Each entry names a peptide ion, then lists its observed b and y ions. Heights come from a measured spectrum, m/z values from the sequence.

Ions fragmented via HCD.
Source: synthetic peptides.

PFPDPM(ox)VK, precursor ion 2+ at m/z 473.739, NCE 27
* 147.113 1 y1
* 245.128 41 b2
* 246.181 1 y2
* 351.678 18 y6(2+)
* 393.217 1 y3
* 425.212 8 y7(2+)
* 457.208 2 b4
* 490.269 58 y4
* 605.296 3 y5
* 701.296 1 b6
* 702.349 100 y6
* 849.417 8 y7

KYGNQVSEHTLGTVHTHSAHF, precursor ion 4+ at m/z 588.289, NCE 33
* 166.086 100 y1
* 232.119 3 b4(2+)
* 292.166 18 b2
* 299.640 18 y5(2+)
* 303.145 81 y2
* 350.164 42 y6(2+)
* 374.182 16 y3
* 389.198 5 b7(2+)
* 418.694 45 y7(2+)
* 461.214 36 y4
* 468.228 9 y8(2+)
* 482.241 27 y13(3+)
* 518.752 6 y9(2+)
* 522.249 50 b9(2+)
* 525.255 5 y14(3+)
* 547.262 59 y10(2+)
* 551.278 24 b15(3+)
* 554.266 16 y15(3+)
* 572.773 53 b10(2+)
* 584.960 7 b16(3+)
* 587.289 10 y16(3+)
* 591.289 30 b5
* 598.273 57 y5
* 603.804 41 y11(2+)
* 629.315 16 b11(2+)
* 630.647 6 b17(3+)
* 654.328 74 y12(2+)
* 657.826 11 b12(2+)
* 659.657 19 b18(3+)
* 667.989 9 y18(3+)
* 683.336 15 b19(3+)
* 686.996 42 y19(3+)
* 690.357 21 b6
* 699.321 92 y6
* 708.349 25 b13(2+)
* 722.858 29 y13(2+)
* 729.023 11 b20(3+)
* 741.351 44 y20(3+)
* 757.884 19 b14(2+)
* 777.389 9 b7
* 826.413 12 b15(2+)
* 830.895 53 y15(2+)
* 836.380 26 y7
* 880.429 21 y16(2+)
* 906.432 29 b8
* 935.448 9 y8
* 944.458 8 y17(2+)
* 1093.517 13 y10

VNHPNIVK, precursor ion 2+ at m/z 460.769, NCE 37
* 147.113 70 y1
* 214.119 10 b2
* 246.181 27 y2
* 281.640 6 b5(2+)
* 285.684 1 y5(2+)
* 338.182 1 b6(2+)
* 351.178 75 b3
* 354.214 16 y6(2+)
* 359.265 10 y3
* 411.235 8 y7(2+)
* 448.230 1 b4
* 473.308 15 y4
* 562.273 59 b5
* 570.361 100 y5
* 675.357 32 b6
* 707.420 9 y6
* 774.426 2 b7
* 821.463 4 y7

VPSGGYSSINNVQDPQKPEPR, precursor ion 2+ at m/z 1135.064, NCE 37
* 175.119 4 y1
* 272.172 27 y2
* 498.267 20 y4
* 561.267 3 b6
* 626.362 4 y5
* 811.418 3 y14(2+)
* 851.473 100 y7
* 966.500 6 y8
* 1094.559 6 y9
* 1307.670 5 y11
* 1421.713 8 y12
* 1621.829 3 y14
* 1708.861 4 y15

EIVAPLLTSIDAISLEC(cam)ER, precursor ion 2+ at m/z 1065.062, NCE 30
* 243.134 75 b2
* 342.202 62 b3
* 413.239 26 b4
* 464.192 22 y3
* 623.376 20 b6
* 793.351 56 y6
* 858.945 41 y15(2+)
* 906.435 19 y7
* 977.472 38 y8
* 1092.499 69 y9
* 1205.583 25 y10
* 1292.615 59 y11
* 1393.663 100 y12
* 1506.747 32 y13
* 1716.884 96 y15

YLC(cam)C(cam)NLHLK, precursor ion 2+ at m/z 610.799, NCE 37
* 147.113 58 y1
* 260.197 28 y2
* 277.155 20 b2
* 397.256 57 y3
* 437.185 13 b3
* 472.726 30 y7(2+)
* 624.383 16 y5
* 784.413 54 y6
* 944.444 100 y7

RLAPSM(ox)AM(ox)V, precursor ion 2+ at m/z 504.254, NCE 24
* 118.086 5 y1
* 265.122 27 y2
* 270.192 4 b2
* 336.159 13 y3
* 336.679 15 b6(2+)
* 341.230 41 b3
* 372.197 59 b7(2+)
* 438.282 2 b4
* 445.715 100 b8(2+)
* 483.194 2 y4
* 525.314 6 b5
* 570.226 1 y5
* 667.279 33 y6
* 672.350 33 b6
* 738.316 4 y7
* 743.387 73 b7
* 890.422 22 b8

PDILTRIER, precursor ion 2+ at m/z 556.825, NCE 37
* 175.119 54 y1
* 213.087 35 b2
* 304.162 3 y2
* 326.171 15 b3
* 337.701 2 y5(2+)
* 394.243 3 y6(2+)
* 417.246 5 y3
* 439.255 2 b4
* 450.785 100 y7(2+)
* 469.769 1 b8(2+)
* 508.298 5 y8(2+)
* 540.303 1 b5
* 674.394 4 y5
* 696.404 4 b6
* 787.478 3 y6
* 809.488 2 b7
* 938.531 13 b8
* 1015.589 1 y8

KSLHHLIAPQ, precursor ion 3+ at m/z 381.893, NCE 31
* 147.076 36 y1
* 244.129 36 y2
* 302.172 35 b5(2+)
* 358.714 100 b6(2+)
* 415.256 65 b7(2+)
* 450.774 67 b8(2+)
* 466.277 20 b4
* 499.301 1 b9(2+)
* 603.336 38 b5
* 716.420 35 b6
* 829.504 5 b7
* 900.541 12 b8

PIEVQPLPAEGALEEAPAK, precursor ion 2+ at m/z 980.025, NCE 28
* 147.113 2 y1
* 211.144 23 b2
* 315.203 17 y3
* 340.187 69 b3
* 386.240 7 y4
* 439.255 43 b4
* 515.282 3 y5
* 567.314 58 b5
* 591.804 9 y12(2+)
* 644.325 4 y6
* 664.366 6 b6
* 696.872 4 y14(2+)
* 757.409 4 y7
* 760.901 4 y15(2+)
* 777.451 13 b7
* 885.468 10 y9
* 1014.510 6 y10
* 1182.600 53 y12
* 1295.684 5 y13
* 1392.737 100 y14
* 1520.796 8 y15